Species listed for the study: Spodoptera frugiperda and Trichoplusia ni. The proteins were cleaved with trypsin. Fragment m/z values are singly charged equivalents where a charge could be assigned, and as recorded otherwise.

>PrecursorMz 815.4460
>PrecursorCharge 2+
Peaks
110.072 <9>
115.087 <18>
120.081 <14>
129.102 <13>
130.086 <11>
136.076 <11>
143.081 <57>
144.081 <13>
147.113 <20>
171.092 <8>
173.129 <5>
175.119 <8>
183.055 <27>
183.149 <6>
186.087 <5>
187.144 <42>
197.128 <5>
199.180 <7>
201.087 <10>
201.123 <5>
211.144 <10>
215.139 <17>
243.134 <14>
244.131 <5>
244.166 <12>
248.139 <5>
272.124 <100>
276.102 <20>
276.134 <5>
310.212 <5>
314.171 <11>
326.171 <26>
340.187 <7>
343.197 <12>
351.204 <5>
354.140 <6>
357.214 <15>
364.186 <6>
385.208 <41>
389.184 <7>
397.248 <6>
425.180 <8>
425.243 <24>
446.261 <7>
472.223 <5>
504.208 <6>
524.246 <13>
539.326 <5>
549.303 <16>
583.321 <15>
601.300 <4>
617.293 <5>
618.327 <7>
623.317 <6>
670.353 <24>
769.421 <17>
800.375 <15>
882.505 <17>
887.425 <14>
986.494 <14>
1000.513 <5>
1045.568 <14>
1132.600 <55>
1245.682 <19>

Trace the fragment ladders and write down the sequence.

Precursor: m/z 815.4460; charge: 2+; neutral mass: 1628.877 Da.

y ladder (C-terminus first), start = water + proton (19.018):
y1 147.113: +128.095 = K
y ion 446.261: +299.148 = a gap that fits L/I + W (order open)
y ion 583.321: +137.060 = H
y ion 670.353: +87.032 = S
y ion 769.421: +99.068 = V
y ion 882.505: +113.084 = L/I
y ion 1045.568: +163.063 = Y
y ion 1132.600: +87.032 = S
y ion 1245.682: +113.082 = L/I
Difference between MH+ and the last y ion: 384.20 = a stretch of undetermined residues

Series: b; read from: N-terminus; start: a proton (1.007):
b2 143.081: +142.074 = tentatively A + A
b3 272.124: +129.043 = E
b4 385.208: +113.084 = L/I

Sequence with mass gaps: [142.074 Da]ELLSYLVSH[299.148 Da]K. L stands for leucine or isoleucine, which have the same mass.

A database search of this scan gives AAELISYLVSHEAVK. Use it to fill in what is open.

142.074 = AA (calculated 142.074)
299.148 = EAV (calculated 299.148)
Peptide mass: 1628.877 Da (calculated).

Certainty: 0.99
Assigned peaks: 272.124 (b3), 143.081 (b2), 1132.600 (y10), 385.208 (b4), 670.353 (y6), 147.113 (y1), 1245.682 (y11), 115.087 (a2), 769.421 (y7), 215.139 (int EL-CO), 882.505 (y8), 357.214 (a4), 583.321 (y5), 1045.568 (y9), 243.134 (int EL), 129.102 (y1-H2O), 130.086 (y1-NH3), 136.076 (Y immonium), 314.171 (int AEL), 201.087 (int AE), 110.072 (H immonium), 425.180 (int SHEA), 446.261 (y4), 364.186 (int ISY), 354.140 (int SHE), 201.123 (int IS), 244.131 (a3), 173.129 (int IS-CO)